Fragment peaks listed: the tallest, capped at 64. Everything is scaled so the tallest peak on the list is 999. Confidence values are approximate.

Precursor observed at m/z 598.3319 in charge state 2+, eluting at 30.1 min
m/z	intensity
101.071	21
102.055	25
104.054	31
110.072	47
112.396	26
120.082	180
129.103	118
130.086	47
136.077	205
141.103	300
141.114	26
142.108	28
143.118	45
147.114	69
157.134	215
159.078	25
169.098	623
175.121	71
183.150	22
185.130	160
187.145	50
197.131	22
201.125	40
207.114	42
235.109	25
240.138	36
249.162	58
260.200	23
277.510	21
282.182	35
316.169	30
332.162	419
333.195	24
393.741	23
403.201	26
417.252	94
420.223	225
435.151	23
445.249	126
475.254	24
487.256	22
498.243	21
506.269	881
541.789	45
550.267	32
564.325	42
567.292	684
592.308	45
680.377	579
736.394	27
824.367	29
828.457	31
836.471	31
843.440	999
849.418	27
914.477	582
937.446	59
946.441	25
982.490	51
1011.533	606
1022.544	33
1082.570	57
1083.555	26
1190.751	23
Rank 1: IAPAYLFSGTR, confident
Chemical formula: C56H86N14O15
Precursor error: +8.0 ppm
Share of listed intensity explained: 84%
Bonds covered: 9 of 10
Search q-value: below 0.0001
Residues whose order the peaks leave open: G9-T10
Fragment ions:
175.121 y1
333.195 y3
420.223 y4
567.292 y5
680.377 y6
843.440 y7
914.477 y8
1011.533 y9
506.269 y9^2+
1082.570 y10
541.789 y10^2+
185.130 b2
282.182 b3
403.201 y4-NH3
550.267 y5-NH3
157.134 a2
141.103 internal AP-CO
159.078 internal GT
169.098 internal AP
207.114 internal AY-CO
235.109 internal AY
240.138 internal APA
332.162 internal PAY
445.249 internal PAYL
120.082 immonium F
136.077 immonium Y
142.108 internal AP-CO M+1

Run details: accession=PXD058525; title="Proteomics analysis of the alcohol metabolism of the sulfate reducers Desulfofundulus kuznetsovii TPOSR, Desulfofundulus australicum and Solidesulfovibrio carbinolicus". Sample conditions: material: cells; genotype: wild type; treatment: electron donor: methanol; dose: 20 mM; medium: sulfate basal medium with cobalt and vitamin B12; time: mid-exponential phase. Proteins were cut into peptides with trypsin. Instrument and fragmentation method: Orbitrap Exploris 480, HCD.